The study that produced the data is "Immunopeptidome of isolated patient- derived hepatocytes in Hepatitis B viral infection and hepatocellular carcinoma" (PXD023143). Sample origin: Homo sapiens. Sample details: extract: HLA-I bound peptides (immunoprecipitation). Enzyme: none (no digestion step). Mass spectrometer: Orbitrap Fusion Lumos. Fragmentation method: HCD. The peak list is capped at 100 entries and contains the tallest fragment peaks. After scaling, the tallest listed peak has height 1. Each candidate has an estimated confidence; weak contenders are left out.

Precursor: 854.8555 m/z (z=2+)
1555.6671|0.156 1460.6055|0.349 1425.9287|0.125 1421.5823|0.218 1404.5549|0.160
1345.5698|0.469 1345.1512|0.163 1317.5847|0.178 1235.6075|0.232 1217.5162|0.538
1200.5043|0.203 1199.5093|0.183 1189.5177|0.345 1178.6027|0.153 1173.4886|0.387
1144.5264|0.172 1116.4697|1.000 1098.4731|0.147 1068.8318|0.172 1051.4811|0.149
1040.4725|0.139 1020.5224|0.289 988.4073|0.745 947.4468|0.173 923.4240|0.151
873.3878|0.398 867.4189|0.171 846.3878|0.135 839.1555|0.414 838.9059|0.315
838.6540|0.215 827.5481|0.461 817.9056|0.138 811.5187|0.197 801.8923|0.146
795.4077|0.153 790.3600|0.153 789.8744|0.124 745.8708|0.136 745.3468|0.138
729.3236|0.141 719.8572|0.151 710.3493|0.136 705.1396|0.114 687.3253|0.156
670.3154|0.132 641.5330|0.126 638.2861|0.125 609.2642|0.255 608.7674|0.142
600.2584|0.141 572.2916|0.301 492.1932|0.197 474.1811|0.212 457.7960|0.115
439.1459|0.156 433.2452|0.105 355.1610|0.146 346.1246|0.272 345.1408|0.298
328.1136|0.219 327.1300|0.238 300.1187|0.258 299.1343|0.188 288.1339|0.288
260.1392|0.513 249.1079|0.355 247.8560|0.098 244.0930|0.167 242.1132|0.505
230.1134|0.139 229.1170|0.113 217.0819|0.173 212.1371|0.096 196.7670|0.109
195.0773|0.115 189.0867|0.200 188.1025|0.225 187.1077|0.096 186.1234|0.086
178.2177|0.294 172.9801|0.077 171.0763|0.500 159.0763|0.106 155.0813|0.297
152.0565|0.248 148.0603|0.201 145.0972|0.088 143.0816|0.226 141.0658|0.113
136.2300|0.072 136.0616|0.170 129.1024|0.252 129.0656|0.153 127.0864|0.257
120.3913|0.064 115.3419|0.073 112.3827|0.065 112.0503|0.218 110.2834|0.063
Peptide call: TWQRDGEDQTQDTE
Reliability: 0.99
Modifications: none
Elemental formula: C68H101N21O31
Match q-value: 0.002
Labelled peaks:
148.06 y(1)
249.11 y(2)
260.14 a(2)
288.13 b(2)
327.13 int DQT-H2O
345.14 int DQT
346.12 y(3)-H2O
474.18 y(4)-H2O
492.19 y(4)
572.29 b(4)
600.26 b(10)-H2O^2
609.26 b(10)^2
687.33 b(5)
873.39 b(7)
988.41 b(8)
1098.47 b(9)-H2O
1116.47 b(9)
1189.52 a(10)
1199.51 b(10)-H2O
1200.50 b(10)-NH3
1217.52 b(10)
1317.58 a(11)
1345.57 b(11)
1404.55 y(12)-NH3
1421.58 y(12)
1460.61 b(12)